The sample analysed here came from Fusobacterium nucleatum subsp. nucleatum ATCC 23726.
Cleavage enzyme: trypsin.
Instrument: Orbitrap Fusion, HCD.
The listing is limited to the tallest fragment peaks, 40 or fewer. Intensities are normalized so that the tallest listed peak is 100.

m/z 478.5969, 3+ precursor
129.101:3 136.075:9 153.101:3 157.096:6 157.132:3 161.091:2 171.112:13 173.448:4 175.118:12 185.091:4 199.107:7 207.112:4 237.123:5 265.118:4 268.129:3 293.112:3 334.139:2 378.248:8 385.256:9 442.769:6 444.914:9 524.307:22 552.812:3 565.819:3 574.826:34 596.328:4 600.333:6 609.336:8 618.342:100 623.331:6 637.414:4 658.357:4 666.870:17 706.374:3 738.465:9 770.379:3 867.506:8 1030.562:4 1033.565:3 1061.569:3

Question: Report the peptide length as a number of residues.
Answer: Residue count: 12.

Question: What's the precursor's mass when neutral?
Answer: The expression (m/z − 1.00728) × 3 evaluates to 1432.769 Da.

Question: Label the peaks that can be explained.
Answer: y_1 at 175.118 | y_3 at 385.256 | y_6++ at 378.248 | y_7++ at 442.769 | y_8++ at 524.307 | y_9++ at 574.826 | y_10++ at 618.342 | y_11++ at 666.870 | y_11+++ at 444.914 | b_2 at 199.107 | y_5-NH3 at 637.414 | y_6-NH3 at 738.465 | y_7-NH3 at 867.506 | y_8-NH3 at 1030.562 | y_9-H2O++ at 565.819 | y_10-H2O++ at 609.336 | y_11-NH3++ at 658.357 | b_3-H2O at 268.129 | a_2 at 171.112 | internal PS-CO at 157.096 | internal PS at 185.091 | internal TY-CO at 237.123 | internal TY at 265.118 | internal YE at 293.112 | Imm-Y at 136.075

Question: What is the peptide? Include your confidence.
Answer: TPSTYETIRPLR, 0.99